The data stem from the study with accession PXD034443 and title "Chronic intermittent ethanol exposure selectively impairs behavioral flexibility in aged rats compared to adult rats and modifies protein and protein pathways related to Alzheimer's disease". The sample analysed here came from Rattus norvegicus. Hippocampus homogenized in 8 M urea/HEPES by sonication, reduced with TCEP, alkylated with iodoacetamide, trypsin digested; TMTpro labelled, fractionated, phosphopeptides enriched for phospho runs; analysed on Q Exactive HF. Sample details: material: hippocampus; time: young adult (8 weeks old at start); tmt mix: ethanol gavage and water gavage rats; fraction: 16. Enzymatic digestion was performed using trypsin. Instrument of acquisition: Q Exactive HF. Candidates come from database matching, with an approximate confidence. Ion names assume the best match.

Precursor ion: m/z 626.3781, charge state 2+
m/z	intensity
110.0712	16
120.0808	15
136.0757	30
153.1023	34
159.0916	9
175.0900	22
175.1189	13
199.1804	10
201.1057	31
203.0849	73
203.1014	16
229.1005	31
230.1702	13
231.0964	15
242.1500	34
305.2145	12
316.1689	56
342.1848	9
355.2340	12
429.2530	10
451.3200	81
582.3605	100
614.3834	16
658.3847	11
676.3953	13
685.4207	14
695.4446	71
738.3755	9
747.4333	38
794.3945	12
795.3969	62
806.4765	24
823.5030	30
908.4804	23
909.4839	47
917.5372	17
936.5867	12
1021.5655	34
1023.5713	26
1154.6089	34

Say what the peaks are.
{"451.3200": "y1", "582.3605": "y2", "695.4446": "y3", "823.5030": "y4", "936.5867": "y5", "203.0849": "b2", "316.1689": "b3", "429.2530": "b4", "806.4765": "y4-17", "175.0900": "a2", "242.1500": "int LQ", "355.2340": "int ILQ", "305.2145": "tag ion"}

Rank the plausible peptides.
MAILQIMK(tmtpro) 99%

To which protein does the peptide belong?
Transcription intermediary factor 1-beta (Trim28, O08629), residues 299 to 306; it is shared, with other genes numbering 1.

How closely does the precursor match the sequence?
Compared with the calculated m/z (626.3780), the error amounts to +0.1 ppm.